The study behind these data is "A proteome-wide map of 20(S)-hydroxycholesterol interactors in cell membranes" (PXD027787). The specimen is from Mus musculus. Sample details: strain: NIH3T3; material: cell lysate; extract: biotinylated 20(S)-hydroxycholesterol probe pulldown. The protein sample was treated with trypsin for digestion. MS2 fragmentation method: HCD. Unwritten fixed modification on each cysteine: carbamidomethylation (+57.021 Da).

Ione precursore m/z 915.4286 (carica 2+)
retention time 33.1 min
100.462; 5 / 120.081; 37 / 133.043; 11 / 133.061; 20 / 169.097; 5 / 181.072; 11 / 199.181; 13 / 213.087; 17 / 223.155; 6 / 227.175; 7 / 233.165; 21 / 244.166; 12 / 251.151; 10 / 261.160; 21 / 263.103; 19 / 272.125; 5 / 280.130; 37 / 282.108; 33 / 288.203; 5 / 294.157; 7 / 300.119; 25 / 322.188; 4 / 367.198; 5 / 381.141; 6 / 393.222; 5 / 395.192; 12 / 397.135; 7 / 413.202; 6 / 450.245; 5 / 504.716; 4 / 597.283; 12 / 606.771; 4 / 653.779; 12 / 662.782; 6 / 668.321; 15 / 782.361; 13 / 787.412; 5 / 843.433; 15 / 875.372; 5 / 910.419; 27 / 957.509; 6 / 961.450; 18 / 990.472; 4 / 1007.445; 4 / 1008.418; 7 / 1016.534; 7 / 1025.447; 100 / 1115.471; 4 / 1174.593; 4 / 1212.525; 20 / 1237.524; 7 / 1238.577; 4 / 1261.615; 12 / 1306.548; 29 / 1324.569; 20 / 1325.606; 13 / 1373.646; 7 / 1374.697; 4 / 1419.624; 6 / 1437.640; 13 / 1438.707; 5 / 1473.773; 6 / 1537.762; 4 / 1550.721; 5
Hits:
1) HIAQM[Oxidation]ANQDPDSILFN - 99%
Elemental formula: C78H120N22O27S
Error: +0.7 ppm
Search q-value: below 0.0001
Protein: H(+)/Cl(-) exchange transporter 5 (Clcn5, Q9WVD4)
Protein's organism: Mus musculus
Measured neutral mass: 1828.843 Da
Fragment assignments: {"120.08": "Imm-F", "133.06": "y1", "199.18": "int IL-28", "213.09": "int DP", "223.16": "a2", "227.18": "int IL", "233.17": "int LF-28", "251.15": "b2", "261.16": "int LF", "263.10": "y2-17", "280.13": "y2", "282.11": "int PDS-18", "300.12": "int PDS", "322.19": "b3", "413.20": "int PDSI", "450.25": "b4", "504.72": "b9-17^2", "597.28": "b5", "653.78": "b12-18^2", "662.78": "b12^2", "668.32": "b6", "782.36": "b7", "910.42": "b8", "961.45": "b9-64", "1007.45": "b9-18", "1008.42": "b9-17", "1025.45": "b9", "1237.52": "b11", "1306.55": "b12-18", "1324.57": "b12", "1373.65": "b13-64", "1419.62": "b13-18", "1437.64": "b13", "1550.72": "b14"}